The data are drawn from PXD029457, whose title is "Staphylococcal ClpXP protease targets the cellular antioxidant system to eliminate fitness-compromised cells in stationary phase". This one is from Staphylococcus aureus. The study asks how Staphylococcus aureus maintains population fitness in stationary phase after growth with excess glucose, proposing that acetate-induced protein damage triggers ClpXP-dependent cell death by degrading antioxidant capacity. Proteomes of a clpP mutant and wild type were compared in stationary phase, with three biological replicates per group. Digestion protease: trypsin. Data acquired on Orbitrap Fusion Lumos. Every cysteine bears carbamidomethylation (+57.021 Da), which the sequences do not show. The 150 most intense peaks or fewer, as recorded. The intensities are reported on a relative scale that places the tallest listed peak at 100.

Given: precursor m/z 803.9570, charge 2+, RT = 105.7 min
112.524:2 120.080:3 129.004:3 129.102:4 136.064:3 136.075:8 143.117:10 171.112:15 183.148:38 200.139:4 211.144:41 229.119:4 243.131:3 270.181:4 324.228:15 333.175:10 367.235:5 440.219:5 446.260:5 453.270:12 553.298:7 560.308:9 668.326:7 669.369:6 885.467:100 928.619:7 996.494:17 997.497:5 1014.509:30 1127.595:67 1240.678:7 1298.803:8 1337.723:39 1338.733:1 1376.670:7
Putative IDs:
  GLVPIIEPEVNIN[+0.9840]AK | 0.98
Molecular formula: C73H123N17O23
Calculated mass: 1605.8978 Da
Species: Staphylococcus aureus
Order not fixed by the main ion series: G1-L2, P8-V10, N13-K15
Fragment matches:
129.102: y_1-H2O
143.117: a_2
171.112: b_2
183.148: internal PI-CO
200.139: y_2-H2O
211.144: internal PI
229.119: internal EV
243.131: internal IE
270.181: b_3
324.228: internal PII
333.175: y_3
367.235: b_4
446.260: y_4
453.270: internal PIIE
553.298: internal PEVNI
560.308: y_5
668.326: internal PEVNIN[+0.9840]
669.369: y_12(2+)
885.467: y_8
996.494: y_9-H2O
997.497: y_9-H2O iso1
1014.509: y_9
1127.595: y_10
1240.678: y_11
1337.723: y_12
1338.733: y_12 iso1